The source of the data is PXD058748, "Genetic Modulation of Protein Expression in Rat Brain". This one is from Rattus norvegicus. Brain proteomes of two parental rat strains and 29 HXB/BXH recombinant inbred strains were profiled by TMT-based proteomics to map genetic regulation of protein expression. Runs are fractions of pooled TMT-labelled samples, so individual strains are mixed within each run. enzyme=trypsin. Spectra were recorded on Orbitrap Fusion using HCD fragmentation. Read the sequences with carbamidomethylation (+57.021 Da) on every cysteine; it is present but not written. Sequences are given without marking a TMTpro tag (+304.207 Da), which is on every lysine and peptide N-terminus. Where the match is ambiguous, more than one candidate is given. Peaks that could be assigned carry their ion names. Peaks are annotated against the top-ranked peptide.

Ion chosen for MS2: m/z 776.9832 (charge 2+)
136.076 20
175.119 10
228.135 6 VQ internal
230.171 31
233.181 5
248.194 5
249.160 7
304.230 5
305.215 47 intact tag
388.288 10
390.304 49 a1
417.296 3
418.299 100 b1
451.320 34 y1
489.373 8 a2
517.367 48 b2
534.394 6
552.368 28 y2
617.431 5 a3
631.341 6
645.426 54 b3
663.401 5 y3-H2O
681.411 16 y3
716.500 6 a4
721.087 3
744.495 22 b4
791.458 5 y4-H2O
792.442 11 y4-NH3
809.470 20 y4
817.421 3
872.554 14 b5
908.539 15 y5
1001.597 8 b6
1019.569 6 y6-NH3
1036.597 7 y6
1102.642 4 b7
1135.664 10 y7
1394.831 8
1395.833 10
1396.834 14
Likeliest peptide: LVQVQETK
Confidence in the match: 0.99
Modifications: only the fixed ones; Elemental formula: C57[13C]14H123N13[15N]4O20; Mass error: +2.4 ppm; Explained intensity: 78%; Neutral mass: 1551.952 Da; Stretches of unproven order: none